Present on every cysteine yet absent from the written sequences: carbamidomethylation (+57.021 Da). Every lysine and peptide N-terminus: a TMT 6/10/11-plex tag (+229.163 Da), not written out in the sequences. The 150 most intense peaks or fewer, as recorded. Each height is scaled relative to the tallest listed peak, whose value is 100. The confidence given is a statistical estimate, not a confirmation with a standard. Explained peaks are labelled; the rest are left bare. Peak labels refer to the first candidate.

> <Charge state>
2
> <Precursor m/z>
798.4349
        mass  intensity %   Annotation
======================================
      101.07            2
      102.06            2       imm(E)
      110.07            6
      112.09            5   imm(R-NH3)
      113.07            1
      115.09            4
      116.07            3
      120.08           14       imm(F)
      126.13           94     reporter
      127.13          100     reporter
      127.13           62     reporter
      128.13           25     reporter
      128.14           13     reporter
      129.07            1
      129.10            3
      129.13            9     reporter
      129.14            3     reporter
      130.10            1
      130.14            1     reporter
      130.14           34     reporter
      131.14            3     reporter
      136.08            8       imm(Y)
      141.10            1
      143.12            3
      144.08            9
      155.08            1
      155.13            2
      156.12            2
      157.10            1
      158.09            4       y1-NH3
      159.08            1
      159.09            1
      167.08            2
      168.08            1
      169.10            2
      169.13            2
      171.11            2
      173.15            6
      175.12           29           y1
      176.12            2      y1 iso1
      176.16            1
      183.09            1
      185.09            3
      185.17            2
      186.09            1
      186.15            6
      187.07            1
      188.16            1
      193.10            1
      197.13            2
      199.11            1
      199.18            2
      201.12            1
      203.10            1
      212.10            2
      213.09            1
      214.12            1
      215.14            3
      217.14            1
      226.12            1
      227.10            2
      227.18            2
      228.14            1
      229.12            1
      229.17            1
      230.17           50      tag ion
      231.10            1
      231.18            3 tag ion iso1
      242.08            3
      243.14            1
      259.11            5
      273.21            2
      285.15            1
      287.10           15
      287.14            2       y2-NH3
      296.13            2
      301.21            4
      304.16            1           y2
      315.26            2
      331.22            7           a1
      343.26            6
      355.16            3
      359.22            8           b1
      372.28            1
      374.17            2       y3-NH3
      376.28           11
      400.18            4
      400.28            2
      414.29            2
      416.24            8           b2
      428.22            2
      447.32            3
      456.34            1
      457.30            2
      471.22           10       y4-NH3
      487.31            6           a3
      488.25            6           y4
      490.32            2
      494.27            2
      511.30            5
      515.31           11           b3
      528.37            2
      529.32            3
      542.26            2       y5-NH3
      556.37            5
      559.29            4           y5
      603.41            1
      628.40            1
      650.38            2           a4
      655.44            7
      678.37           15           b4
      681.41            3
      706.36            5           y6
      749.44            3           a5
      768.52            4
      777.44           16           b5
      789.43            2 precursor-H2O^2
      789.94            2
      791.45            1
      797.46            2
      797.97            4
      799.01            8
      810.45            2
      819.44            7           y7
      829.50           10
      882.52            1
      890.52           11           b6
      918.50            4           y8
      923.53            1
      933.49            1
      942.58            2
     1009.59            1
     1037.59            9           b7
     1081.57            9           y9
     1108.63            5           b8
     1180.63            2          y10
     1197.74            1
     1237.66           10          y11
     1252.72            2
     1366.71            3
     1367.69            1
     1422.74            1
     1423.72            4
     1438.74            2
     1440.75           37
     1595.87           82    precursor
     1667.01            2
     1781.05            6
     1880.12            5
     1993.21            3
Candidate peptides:
1) EGVYVLFAPSER	0.99
Mods: only the fixed ones; Precursor mass error: -0.3 ppm; Matched intensity: 69%; Observed mass: 1594.855 Da; Residues whose order the peaks leave open: P9-S10

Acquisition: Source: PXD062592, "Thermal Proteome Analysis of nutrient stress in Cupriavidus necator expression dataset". This one is from Cupriavidus necator H16. Recorded for this sample: strain: H16; material: cells. The digestion used trypsin. MS instrument: Q Exactive. Peaks come from MaxQuant's processed lists, in which most multiply charged fragments are given as 1+.